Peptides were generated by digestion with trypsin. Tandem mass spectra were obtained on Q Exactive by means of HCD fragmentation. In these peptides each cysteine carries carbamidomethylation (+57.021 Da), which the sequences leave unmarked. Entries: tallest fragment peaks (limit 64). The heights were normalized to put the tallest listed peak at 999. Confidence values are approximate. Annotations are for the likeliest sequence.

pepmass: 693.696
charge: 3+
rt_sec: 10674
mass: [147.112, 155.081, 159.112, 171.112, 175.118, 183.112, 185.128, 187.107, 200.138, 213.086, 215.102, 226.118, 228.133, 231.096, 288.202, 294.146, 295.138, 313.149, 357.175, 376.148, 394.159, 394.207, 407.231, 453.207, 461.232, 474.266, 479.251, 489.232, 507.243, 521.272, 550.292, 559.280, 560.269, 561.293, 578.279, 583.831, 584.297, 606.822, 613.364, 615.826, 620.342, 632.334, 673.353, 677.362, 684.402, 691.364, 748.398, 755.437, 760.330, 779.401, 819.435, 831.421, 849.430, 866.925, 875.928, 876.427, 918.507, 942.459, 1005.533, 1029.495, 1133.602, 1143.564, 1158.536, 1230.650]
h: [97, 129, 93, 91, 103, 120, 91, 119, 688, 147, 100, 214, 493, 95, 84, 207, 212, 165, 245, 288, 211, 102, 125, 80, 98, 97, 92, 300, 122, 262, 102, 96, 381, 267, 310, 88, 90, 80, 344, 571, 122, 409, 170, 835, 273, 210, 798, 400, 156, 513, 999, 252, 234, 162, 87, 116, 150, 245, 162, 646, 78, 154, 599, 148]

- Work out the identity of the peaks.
  y1 = 147.112, y2 = 294.146, y3 = 407.231, y4 = 521.272, y5 = 620.342, y6 = 677.362, y8 = 819.435, y9 = 918.507, y10 = 1005.533, y12 = 1133.602, y13 = 1230.650, y13^2+ = 615.826, b2 = 231.096, b3 = 394.159, b4 = 507.243, b5 = 578.279, b6 = 691.364, b8 = 849.430, y6-CH4SO = 613.364, y7-CH4SO = 684.402, y8-CH4SO = 755.437, y13-CH4SO^2+ = 583.831, y13-H2O^2+ = 606.822, b2-H2O = 213.086, b3-H2O = 376.148, b4-H2O = 489.232, b5-H2O = 560.269, b6-H2O = 673.353, b8-H2O = 831.421, b12-H2O = 1143.564, a4 = 479.251, internal-PG = 155.081, internal-SV-CO = 159.112, internal-LG = 171.112, internal-LA = 185.128, internal-SV = 187.107, internal-NL-CO = 200.138, internal-PGA = 226.118, internal-NL = 228.133, internal-GTPG = 313.149

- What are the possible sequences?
  ETYLALGTPGASVAAGVNLM(+15.99)K (prob. 0.99)

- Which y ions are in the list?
  y1, y2, y3, y4, y5, y6, y8, y9, y10, y12 and y13.

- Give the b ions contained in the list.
  b2, b3, b4, b5, b6 and b8.

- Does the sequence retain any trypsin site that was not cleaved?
  Missed cleavages: none.